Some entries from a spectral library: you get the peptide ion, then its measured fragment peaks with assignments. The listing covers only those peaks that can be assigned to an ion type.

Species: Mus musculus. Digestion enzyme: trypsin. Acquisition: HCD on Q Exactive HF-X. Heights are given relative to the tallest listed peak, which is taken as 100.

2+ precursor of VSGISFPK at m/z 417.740
735.40 (100.0) "y(7)"
120.08 (95.7) "Imm-F"
244.17 (85.3) "y(2)"
129.10 (70.6) "y(1)-H2O"
648.37 (66.3) "y(6)"
159.11 (54.8) "a(2)"
147.11 (37.5) "y(1)"
187.11 (33.6) "b(2)"
478.27 (27.2) "y(4)"
130.09 (18.8) "y(1)-NH3"
226.15 (12.8) "y(2)-H2O"
391.24 (10.1) "y(3)"
226.12 (10.0) "b(3)-H2O"
258.14 (9.4) "internal-SGI"
Match probability: 0.99

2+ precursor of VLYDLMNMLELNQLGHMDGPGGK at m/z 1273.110
415.23 (100.0) "y(5)"
855.38 (61.8) "y(9)"
1210.56 (60.6) "y(12)"
1565.76 (52.0) "y(15)"
491.25 (49.4) "b(4)"
1264.62 (44.7) "precursor-NH3++"
798.35 (44.2) "y(8)"
1452.68 (39.4) "y(14)"
968.46 (39.3) "y(10)"
1323.63 (36.5) "y(13)"
213.16 (35.3) "b(2)"
136.08 (32.9) "Imm-Y"
358.21 (29.6) "y(4)"
392.18 (29.2) "internal-LYD"
185.17 (27.5) "a(2)"
980.46 (26.6) "b(8)"
832.38 (26.0) "b(7)-NH3"
1096.53 (25.2) "y(11)"
Match probability: 0.90